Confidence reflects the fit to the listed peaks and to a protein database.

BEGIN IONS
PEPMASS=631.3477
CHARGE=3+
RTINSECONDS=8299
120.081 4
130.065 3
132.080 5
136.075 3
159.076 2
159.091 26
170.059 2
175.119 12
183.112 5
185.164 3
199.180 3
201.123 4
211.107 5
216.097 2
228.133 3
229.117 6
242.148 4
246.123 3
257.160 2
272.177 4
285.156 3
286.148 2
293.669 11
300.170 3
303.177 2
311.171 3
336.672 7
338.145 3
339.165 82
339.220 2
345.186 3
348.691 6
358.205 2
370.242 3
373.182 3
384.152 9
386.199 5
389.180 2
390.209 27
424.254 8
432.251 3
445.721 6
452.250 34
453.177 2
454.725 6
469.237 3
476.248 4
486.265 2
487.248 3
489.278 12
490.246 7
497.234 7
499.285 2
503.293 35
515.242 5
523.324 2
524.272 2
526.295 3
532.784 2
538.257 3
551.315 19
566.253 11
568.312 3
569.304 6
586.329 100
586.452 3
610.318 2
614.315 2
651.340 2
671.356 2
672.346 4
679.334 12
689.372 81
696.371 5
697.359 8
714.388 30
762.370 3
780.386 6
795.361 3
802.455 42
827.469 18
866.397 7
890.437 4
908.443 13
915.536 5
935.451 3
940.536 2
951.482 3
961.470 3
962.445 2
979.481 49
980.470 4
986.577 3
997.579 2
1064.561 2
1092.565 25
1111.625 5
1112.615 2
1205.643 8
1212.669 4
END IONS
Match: (-18.01)-EVQLVETGGGLIQPGGSLR (moderate)
Observed mass: 1891.021 Da
Matched peaks: [(159.08, "internal TG"), (175.12, "y(1)"), (183.11, "a(2)"), (201.12, "internal SL"), (211.11, "b(2)"), (216.10, "internal TGG"), (228.13, "internal VQ"), (229.12, "internal VE"), (242.15, "internal QL"), (285.16, "y(6)-NH3++"), (293.67, "y(6)++"), (311.17, "a(3)"), (339.17, "b(3)"), (348.69, "y(7)-H2O++"), (358.21, "y(3)-NH3"), (424.25, "a(4)"), (432.25, "y(4)"), (452.25, "b(4)"), (489.28, "y(5)"), (523.32, "a(5)"), (551.32, "b(5)"), (569.30, "y(6)-NH3"), (586.33, "y(6)"), (671.36, "y(14)++"), (696.37, "y(7)-H2O"), (697.36, "y(7)-NH3"), (714.39, "y(7)"), (827.47, "y(8)"), (935.45, "b(10)-NH3"), (997.58, "y(10)"), (1111.63, "y(12)"), (1212.67, "y(13)")]

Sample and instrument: Sample origin: Homo sapiens. Conditions of this sample: material: L-PRF conditioned medium; extract: conditioned medium, 3 kDa ultrafiltration. The proteins underwent trypsin digestion. Precursors were fragmented using HCD; instrument: LTQ Orbitrap Elite.